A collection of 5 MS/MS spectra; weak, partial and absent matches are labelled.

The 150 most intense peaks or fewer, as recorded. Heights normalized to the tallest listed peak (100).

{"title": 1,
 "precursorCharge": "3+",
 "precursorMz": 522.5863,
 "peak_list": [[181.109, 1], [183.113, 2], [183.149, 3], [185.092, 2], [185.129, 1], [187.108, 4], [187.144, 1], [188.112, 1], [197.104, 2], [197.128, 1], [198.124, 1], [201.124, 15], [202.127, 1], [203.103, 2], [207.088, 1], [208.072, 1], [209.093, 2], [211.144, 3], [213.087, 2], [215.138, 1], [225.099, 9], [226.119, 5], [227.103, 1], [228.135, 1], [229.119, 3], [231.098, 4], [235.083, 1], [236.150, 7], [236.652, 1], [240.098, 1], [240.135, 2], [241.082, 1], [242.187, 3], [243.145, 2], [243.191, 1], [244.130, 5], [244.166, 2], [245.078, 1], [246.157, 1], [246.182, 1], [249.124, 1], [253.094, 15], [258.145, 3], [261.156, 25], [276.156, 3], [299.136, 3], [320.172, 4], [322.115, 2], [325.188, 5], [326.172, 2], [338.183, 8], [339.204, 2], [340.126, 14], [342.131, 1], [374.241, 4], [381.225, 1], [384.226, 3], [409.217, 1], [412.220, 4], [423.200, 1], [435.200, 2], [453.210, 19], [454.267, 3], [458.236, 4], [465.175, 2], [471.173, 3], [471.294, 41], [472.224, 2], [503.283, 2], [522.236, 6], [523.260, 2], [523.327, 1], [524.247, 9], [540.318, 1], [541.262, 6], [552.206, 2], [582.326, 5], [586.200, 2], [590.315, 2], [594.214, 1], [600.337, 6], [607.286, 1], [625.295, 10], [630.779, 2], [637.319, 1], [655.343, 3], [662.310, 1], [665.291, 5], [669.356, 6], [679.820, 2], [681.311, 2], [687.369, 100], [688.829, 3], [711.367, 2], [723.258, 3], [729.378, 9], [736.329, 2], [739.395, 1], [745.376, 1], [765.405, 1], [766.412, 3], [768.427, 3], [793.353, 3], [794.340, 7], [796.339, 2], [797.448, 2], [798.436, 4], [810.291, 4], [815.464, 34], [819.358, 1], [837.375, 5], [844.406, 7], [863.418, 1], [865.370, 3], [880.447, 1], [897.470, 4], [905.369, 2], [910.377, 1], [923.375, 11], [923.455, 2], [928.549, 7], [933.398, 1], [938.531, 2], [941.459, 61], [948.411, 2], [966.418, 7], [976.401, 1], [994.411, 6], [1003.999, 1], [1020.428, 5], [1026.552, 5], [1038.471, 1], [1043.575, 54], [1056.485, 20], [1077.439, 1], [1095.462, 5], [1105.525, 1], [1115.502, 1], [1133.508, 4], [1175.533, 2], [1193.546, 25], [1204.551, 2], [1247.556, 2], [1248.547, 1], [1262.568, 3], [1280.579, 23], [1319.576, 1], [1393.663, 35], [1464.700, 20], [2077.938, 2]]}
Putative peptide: TALSHDPDEEPINK
Posterior probability: 0.99
Bonds covered: 12 of 13
Fragment annotation: y8 at 941.459 | y4 at 471.294 | y12 at 1393.663 | y2 at 261.156 | y10 at 1193.546 | y11 at 1280.579 | y13 at 1464.700 | y9 at 1056.485 | LSHD internal at 453.210 | HD internal at 253.094 | LS internal at 201.124 | SHD internal at 340.126 | b6 at 625.295 | y6 at 729.378 | SH internal at 225.099 | LSH internal at 338.183 | b9 at 966.418 | y4(2+) at 236.150 | y7 at 844.406 | y5 at 600.337 | y5-H2O at 582.326 | b10 at 1095.462 | y2-NH3 at 244.130 | PIN internal at 325.188 | b8 at 837.375 | y3 at 374.241 | LSH-H2O internal at 320.172 | PI-CO internal at 183.149 | PDEE internal at 471.173 | y4-NH3 at 454.267 | y11-H2O at 1262.568 | PI internal at 211.144 | y2-H2O at 243.145 | y10-H2O at 1175.533 | EP-H2O internal at 209.093 | DP internal at 213.087 | HDPD internal at 465.175 | SHD-H2O internal at 322.115 | y8-H2O at 923.455 | y6-H2O at 711.367 | PDEEPI internal at 681.311 | LS-H2O internal at 183.113 | b9-H2O at 948.411 | DP-CO internal at 185.092 | SH-CO internal at 197.104 | PDE internal at 342.131 | AL internal at 185.129 | b6-H2O at 607.286 | y9-H2O at 1038.471 | b8-H2O at 819.358 | IN internal at 228.135 | ALSH internal at 409.217 | EP internal at 227.103 | LS internal iso1 at 202.127 | y4(2+) iso1 at 236.652 | SH-H2O internal at 207.088 | DE internal at 245.078

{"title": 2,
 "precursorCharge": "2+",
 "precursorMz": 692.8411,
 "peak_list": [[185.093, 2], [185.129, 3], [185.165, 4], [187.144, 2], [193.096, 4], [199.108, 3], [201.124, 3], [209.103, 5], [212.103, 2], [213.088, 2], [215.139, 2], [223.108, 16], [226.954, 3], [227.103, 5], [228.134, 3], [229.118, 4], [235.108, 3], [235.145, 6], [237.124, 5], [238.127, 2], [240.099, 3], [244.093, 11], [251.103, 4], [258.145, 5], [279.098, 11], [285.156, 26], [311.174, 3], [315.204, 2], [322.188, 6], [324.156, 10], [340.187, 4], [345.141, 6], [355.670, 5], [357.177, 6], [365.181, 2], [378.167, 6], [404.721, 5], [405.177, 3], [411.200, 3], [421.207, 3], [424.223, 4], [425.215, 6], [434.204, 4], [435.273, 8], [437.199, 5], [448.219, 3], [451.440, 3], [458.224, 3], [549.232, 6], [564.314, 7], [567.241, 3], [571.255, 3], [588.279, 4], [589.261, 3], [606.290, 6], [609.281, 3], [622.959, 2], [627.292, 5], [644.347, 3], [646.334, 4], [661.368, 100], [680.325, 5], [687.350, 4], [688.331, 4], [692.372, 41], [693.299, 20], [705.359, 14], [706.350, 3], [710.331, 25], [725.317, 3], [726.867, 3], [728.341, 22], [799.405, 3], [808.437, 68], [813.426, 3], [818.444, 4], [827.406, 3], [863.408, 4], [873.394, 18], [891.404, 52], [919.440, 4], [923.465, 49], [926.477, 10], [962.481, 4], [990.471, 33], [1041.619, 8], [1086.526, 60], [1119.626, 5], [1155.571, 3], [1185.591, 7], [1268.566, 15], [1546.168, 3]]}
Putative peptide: NGIYSAVIDQTGF
Posterior probability: 0.90
Bonds covered: 7 of 12
Fragment annotation: b3 at 285.156 | y2 at 223.108 | b7 at 705.359 | y3 at 324.156 | b6 at 606.290 | y5-H2O at 549.232 | y6 at 680.325 | b7-NH3 at 688.331 | b6-H2O at 588.279 | b7-H2O at 687.350 | y4-H2O at 434.204 | b8 at 818.444 | b4 at 448.219 | y5 at 567.241 | b6-NH3 at 589.261

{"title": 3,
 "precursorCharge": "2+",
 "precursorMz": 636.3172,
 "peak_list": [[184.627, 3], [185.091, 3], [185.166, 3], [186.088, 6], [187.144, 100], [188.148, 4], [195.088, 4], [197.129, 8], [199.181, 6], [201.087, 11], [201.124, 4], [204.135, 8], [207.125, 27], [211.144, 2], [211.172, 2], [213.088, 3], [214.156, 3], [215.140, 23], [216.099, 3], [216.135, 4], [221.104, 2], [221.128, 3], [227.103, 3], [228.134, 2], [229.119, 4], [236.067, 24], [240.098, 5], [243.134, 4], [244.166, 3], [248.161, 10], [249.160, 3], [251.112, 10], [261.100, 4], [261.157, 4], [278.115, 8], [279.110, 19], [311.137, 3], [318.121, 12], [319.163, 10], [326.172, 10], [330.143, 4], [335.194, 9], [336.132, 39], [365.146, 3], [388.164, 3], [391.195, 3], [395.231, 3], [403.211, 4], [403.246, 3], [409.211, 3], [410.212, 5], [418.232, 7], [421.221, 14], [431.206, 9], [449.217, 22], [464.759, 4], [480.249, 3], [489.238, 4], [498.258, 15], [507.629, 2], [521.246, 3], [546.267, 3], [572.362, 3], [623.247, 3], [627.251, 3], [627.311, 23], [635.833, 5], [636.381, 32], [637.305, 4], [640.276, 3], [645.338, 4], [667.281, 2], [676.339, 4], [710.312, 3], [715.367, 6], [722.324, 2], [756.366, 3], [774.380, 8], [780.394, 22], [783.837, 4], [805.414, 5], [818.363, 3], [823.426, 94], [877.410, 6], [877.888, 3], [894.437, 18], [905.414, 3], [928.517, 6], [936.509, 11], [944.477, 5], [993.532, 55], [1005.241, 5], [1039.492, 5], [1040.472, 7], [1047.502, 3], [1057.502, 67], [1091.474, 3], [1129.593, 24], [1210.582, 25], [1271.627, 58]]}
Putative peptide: TIYNSQFVDGK
Posterior probability: 0.99
Bonds covered: 6 of 10
Fragment annotation: a2 at 187.144 | y9 at 1057.502 | precursor at 1271.627 | b2 at 215.140 | precursor-H2O(2+) at 627.311 | y7 at 780.394 | y8 at 894.437 | y3 at 319.163 | y2 at 204.135 | b2-H2O at 197.129 | y4 at 418.232 | y9-NH3 at 1040.472 | y8-NH3 at 877.410 | y9-H2O at 1039.492 | y6-NH3 at 676.339 | NSQ internal at 330.143 | a2 iso1 at 188.148 | YNS internal at 365.146

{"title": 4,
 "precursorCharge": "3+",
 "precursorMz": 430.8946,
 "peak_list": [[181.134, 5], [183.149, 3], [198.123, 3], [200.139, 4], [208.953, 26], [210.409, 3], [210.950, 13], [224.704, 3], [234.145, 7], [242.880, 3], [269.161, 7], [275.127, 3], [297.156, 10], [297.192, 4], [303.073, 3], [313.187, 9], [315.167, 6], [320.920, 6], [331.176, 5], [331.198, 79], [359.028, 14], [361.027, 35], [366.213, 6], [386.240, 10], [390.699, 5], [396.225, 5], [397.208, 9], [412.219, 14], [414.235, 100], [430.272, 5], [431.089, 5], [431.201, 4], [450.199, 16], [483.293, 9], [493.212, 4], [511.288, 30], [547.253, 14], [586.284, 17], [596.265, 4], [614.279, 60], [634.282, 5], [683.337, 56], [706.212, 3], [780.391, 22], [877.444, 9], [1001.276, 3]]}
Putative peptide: KPEGVYEAAQAK
Posterior probability: 0.60
Fragment annotation: b5 at 511.288 | y7 at 780.391 | b4 at 412.219 | a5 at 483.293 | y7(2+) at 390.699 | y2-H2O at 200.139

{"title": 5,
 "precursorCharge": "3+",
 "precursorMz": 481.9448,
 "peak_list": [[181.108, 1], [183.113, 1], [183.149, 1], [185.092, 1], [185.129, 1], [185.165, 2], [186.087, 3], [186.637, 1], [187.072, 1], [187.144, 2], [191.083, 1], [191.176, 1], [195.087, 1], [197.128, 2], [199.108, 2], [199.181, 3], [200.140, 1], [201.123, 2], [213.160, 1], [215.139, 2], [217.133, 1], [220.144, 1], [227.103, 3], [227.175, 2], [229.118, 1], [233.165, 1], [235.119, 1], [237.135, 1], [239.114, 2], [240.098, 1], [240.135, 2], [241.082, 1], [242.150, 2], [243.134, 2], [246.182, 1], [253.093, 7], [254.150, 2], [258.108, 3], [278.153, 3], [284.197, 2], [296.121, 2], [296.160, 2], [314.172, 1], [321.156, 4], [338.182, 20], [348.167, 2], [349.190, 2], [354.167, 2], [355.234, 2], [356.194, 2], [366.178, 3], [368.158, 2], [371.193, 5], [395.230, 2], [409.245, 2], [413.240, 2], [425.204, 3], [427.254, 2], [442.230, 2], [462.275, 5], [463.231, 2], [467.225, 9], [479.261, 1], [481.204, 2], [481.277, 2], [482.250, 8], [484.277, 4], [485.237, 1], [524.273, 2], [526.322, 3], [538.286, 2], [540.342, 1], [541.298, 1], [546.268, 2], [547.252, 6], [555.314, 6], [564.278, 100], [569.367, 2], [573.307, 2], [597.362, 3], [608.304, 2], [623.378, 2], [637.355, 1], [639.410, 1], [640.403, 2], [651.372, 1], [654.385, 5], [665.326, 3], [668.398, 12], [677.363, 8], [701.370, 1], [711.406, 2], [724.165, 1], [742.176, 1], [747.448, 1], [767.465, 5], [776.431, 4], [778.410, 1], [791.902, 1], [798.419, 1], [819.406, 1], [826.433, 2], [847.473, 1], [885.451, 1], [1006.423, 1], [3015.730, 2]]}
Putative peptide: LLQELAVIPEYR
Posterior probability: 0.99
Bonds covered: 9 of 11
Fragment annotation: y4 at 564.278 | y2 at 338.182 | b6 at 668.398 | y3 at 467.225 | y5 at 677.363 | y4-NH3 at 547.252 | LQE internal at 371.193 | b7 at 767.465 | y6 at 776.431 | b4 at 484.277 | y2-NH3 at 321.156 | a2 at 199.181 | b5 at 597.362 | PE internal at 227.103 | QE internal at 258.108 | PE-CO internal at 199.108 | a6 at 640.403 | QELA internal at 442.230 | LQ internal at 242.150 | b3 at 355.234 | EL-CO internal at 215.139 | ELA-H2O internal at 296.160 | b2 at 227.175 | y4-H2O at 546.268 | a5 at 569.367 | VI-CO internal at 185.165 | ELAV internal at 413.240 | EL internal at 243.134 | LAV internal at 284.197 | ELA internal at 314.172 | y7 at 847.473 | LA internal at 185.129 | b6-NH3 at 651.372 | VI internal at 213.160 | QE-H2O internal at 240.098

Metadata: Species: Saccharomyces cerevisiae. The proteins underwent trypsin digestion. The instrument in this experiment was Orbitrap Fusion Lumos. Where isotope peaks gave a fragment's charge, it was converted to its singly charged m/z.